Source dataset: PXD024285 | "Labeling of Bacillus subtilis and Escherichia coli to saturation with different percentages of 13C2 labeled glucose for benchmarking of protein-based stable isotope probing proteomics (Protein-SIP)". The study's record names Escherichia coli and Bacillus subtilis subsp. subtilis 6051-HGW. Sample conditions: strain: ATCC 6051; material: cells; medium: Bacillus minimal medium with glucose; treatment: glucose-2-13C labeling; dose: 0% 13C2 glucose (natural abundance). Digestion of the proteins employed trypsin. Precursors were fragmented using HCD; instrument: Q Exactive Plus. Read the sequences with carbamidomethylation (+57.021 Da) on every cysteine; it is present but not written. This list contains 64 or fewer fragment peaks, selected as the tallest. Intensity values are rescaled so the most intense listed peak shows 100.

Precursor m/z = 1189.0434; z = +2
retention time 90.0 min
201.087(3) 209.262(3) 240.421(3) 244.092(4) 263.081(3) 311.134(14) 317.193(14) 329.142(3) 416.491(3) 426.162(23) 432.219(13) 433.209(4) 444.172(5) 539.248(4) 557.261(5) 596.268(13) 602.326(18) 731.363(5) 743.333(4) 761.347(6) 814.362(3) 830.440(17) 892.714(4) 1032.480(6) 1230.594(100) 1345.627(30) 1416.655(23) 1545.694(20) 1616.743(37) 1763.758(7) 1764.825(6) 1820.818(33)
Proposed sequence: EAQDLGFAEADPTSDVEGLDAAR
Posterior probability: 99%
PTMs: none
Theoretical neutral mass: 2376.0717 Da
Explained intensity: 93%
Cleavages seen: 14 of 22
Protein: Homoserine dehydrogenase (hom, P19582)
Location: 182-204
Marked peaks: y12 1230.594 | y16 1616.743 | y18 1820.818 | y13 1345.627 | y14 1416.655 | b4-18 426.162 | y15 1545.694 | y6 602.326 | y8 830.440 | y3 317.193 | b3-18 311.134 | y4 432.219 | b6-18 596.268 | b7 761.347 | b10 1032.480 | b5 557.261 | y7 731.363 | b4 444.172 | b7-18 743.333 | int QD 244.092 | b5-18 539.248 | int DLGF 433.209 | b2 201.087 | b3 329.142 | b8-18 814.362